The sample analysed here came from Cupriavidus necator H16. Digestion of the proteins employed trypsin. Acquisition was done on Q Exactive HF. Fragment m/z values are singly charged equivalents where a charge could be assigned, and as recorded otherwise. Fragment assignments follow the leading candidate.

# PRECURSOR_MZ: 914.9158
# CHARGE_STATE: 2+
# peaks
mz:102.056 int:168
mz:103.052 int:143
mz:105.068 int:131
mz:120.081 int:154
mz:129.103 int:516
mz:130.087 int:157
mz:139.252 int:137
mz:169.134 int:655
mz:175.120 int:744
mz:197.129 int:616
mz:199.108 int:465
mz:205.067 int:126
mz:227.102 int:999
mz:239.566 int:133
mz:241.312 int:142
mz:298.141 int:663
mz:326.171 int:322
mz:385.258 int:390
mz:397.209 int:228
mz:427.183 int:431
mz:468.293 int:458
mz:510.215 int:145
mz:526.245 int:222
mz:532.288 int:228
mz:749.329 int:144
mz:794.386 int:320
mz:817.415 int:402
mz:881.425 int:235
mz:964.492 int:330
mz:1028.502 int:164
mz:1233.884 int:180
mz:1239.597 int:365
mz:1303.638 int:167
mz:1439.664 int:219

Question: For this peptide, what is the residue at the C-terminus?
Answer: R (arginine).

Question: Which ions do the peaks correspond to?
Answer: 175.120 y1 +R | 385.258 y3 +PL | 532.288 y4 +M(+15.99) | 794.386 y6 +FD | 881.425 y7 +S | 1028.502 y8 +F | 197.129 b2 +VP | 326.171 b3 +E | 397.209 b4 +A | 526.245 b5 +E | 468.293 y4-CH4SO | 964.492 y8-CH4SO | 1439.664 y12-CH4SO | 169.134 a2 | 298.141 int PEA | 427.183 int PEAE | 102.056 immonium E | 120.081 immonium F

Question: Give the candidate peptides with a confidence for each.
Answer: VPEAEM(+15.99)QFSFDM(+15.99)PLR
Match confidence: 99%

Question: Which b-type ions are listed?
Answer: b2, b3, b4 and b5.

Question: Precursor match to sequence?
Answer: The deviation from the calculated m/z of 914.9159 is -0.1 ppm.